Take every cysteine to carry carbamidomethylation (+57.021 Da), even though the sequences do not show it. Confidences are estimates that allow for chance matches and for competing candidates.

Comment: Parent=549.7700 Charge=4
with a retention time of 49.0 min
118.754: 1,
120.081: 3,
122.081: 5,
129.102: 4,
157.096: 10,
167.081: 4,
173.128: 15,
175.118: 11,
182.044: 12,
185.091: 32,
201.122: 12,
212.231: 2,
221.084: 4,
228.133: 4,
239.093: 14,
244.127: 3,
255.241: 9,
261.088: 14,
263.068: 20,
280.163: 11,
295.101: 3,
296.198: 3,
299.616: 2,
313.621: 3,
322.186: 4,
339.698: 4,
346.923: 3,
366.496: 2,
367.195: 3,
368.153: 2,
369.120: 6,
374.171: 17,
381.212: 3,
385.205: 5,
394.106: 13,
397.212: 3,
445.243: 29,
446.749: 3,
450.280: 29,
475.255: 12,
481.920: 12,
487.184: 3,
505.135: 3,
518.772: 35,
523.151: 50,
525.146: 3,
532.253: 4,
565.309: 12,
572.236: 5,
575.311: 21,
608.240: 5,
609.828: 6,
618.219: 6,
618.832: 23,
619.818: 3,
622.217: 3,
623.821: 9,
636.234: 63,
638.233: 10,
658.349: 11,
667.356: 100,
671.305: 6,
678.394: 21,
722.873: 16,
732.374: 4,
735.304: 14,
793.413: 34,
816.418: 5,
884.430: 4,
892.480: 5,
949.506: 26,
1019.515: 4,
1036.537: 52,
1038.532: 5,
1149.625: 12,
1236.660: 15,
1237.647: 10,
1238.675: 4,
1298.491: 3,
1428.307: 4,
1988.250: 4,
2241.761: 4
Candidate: DM[Oxidation]MELVQPSISGVDLDKFR, probability 95%
Molecular formula: C94H154N24O32S2
Calculated mass: 2195.0602 Da
Backbone bonds with an ion: 17 of 18
Taxon: Homo sapiens
Neutral mass: 2195.051 Da
Order taken from the database: D1-M2
Annotated peaks: 667.356 [y12(2+)], 636.234 [b5], 1036.537 [y9], 523.151 [b4], 518.772 [y9(2+)], 793.413 [y6], 185.091 [internal-PS], 450.280 [y3], 445.243 [y12(3+)], 949.506 [y8], 618.832 [y11(2+)], 678.394 [y5], 575.311 [y10(2+)], 263.068 [b2], 374.171 [internal-MEL], 722.873 [y13-NH3(2+)], 173.128 [internal-SI-CO], 1236.660 [y11], 261.088 [internal-ME], 735.304 [b6], 394.106 [b3], 475.255 [y8(2+)], 565.309 [y4], 201.122 [internal-SI], 1149.625 [y10], 658.349 [y12-H2O(2+)], 175.118 [y1], 157.096 [internal-GV], 609.828 [y11-H2O(2+)], 671.305 [b6-CH4SO], 618.219 [b5-H2O], 572.236 [b5-CH4SO], 385.205 [internal-PSIS], 608.240 [a5], 892.480 [y7], 167.081 [internal-PS-H2O], 322.186 [y2], 129.102 [internal-GV-CO], 228.133 [internal-VQ], 339.698 [y5(2+)], 1019.515 [y9-NH3], 505.135 [b4-H2O], 397.212 [y6(2+)], 446.749 [y7(2+)], 244.127 [internal-DK], 120.081 [Imm-F]

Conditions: The material is from Homo sapiens. The digesting enzyme was trypsin. Fragmentation mode: HCD.